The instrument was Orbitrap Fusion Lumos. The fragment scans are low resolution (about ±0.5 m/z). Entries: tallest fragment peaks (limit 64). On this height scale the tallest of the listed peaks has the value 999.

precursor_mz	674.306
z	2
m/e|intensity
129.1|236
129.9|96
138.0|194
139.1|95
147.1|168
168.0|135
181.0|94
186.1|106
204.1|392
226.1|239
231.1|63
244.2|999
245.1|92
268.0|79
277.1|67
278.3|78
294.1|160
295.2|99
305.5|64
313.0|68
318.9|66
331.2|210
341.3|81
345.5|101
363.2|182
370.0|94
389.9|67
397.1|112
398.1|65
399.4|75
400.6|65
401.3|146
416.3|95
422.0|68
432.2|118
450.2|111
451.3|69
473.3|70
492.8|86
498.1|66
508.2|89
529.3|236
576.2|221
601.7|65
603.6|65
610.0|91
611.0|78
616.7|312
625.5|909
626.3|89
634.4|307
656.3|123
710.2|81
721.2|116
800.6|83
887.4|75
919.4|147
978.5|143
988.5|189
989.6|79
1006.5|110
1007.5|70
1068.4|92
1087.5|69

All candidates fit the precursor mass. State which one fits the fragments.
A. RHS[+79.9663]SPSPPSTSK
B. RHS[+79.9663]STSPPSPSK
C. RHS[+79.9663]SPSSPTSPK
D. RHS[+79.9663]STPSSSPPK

C, i.e. RHS[+79.9663]SPSSPTSPK.

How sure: fairly high, 85%
Runners-up: RHSS[+79.9663]PSSPTSPK - very low, 10%
Fragment ions (first sequence): 244.2 is y2 | 625.5 is p-H3PO4(2+) | 634.4 is b6-H3PO4 | 226.1 is y2-H2O | 529.3 is y5 | 129.1 is a1 or y1-H2O | 331.2 is y3 | 363.2 is b3-H3PO4 | 147.1 is y1 | 294.1 is b2 | 919.4 is b9-H3PO4 | 432.2 is y4 | 450.2 is b4-H3PO4 | 1006.5 is b10-H3PO4 | 887.4 is y9 | 1007.5 is b10-H3PO4+i | 1087.5 is b10-NH3 | 277.1 is b2-NH3